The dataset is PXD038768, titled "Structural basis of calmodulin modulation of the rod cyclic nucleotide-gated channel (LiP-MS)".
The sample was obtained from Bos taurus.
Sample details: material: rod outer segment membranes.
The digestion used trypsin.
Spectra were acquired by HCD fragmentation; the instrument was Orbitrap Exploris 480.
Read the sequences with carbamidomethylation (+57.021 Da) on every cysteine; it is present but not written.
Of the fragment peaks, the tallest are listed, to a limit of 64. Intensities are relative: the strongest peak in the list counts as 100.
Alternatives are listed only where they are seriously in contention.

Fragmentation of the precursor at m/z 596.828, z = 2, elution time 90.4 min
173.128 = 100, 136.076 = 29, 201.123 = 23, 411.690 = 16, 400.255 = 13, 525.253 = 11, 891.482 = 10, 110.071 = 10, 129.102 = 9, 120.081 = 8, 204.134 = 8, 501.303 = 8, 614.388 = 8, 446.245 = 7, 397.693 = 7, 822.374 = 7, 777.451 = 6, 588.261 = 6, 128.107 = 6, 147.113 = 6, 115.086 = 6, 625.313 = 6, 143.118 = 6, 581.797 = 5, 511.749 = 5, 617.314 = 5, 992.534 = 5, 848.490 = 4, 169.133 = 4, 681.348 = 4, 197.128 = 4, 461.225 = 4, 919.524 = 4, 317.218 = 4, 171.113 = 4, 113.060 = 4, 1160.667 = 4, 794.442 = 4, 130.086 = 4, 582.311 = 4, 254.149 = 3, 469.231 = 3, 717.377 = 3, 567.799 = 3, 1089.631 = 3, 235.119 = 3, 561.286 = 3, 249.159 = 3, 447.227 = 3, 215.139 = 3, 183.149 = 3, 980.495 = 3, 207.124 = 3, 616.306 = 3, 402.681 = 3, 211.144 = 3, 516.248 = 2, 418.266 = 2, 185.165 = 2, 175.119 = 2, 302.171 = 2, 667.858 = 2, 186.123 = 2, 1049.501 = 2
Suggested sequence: SITPLEELYK (0.98)
Elemental formula: C55H89N11O18; Calculated monoisotopic mass: 1191.6387 Da; Bond coverage: 4 of 9; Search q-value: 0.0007; Protein match: Rab GDP dissociation inhibitor alpha (GDI1, P21856); Taxon: Bos taurus; Specificity: one end was not made by the enzyme
Fragment assignments:
173.128 = 100 [a2], 136.076 = 29 [imm(Y)], 201.123 = 23 [b2], 411.690 = 16 [unknown], 400.255 = 13 [unknown], 525.253 = 11 [unknown], 891.482 = 10 [y7], 110.071 = 10 [unknown], 129.102 = 9 [y1-H2O], 120.081 = 8 [unknown], 204.134 = 8 [unknown], 501.303 = 8 [unknown], 614.388 = 8 [unknown], 446.245 = 7 [y7^2+], 397.693 = 7 [unknown], 822.374 = 7 [unknown], 777.451 = 6 [unknown], 588.261 = 6 [unknown], 128.107 = 6 [unknown], 147.113 = 6 [y1], 115.086 = 6 [unknown], 625.313 = 6 [unknown], 143.118 = 6 [unknown], 581.797 = 5 [unknown], 511.749 = 5 [unknown], 617.314 = 5 [unknown], 992.534 = 5 [y8], 848.490 = 4 [unknown], 169.133 = 4 [unknown], 681.348 = 4 [y5], 197.128 = 4 [internal IT-H2O], 461.225 = 4 [unknown], 919.524 = 4 [unknown], 317.218 = 4 [unknown], 171.113 = 4 [unknown], 113.060 = 4 [unknown], 1160.667 = 4 [unknown], 794.442 = 4 [unknown], 130.086 = 4 [y1-NH3], 582.311 = 4 [internal PLEEL], 254.149 = 3 [unknown], 469.231 = 3 [internal PLEE], 717.377 = 3 [unknown], 567.799 = 3 [unknown], 1089.631 = 3 [unknown], 235.119 = 3 [unknown], 561.286 = 3 [unknown], 249.159 = 3 [unknown], 447.227 = 3 [unknown], 215.139 = 3 [internal IT], 183.149 = 3 [internal PL-CO], 980.495 = 3 [unknown], 207.124 = 3 [unknown], 616.306 = 3 [unknown], 402.681 = 3 [unknown], 211.144 = 3 [internal PL], 516.248 = 2 [unknown], 418.266 = 2 [unknown], 185.165 = 2 [unknown], 175.119 = 2 [unknown], 302.171 = 2 [b3], 667.858 = 2 [unknown], 186.123 = 2 [unknown], 1049.501 = 2 [unknown]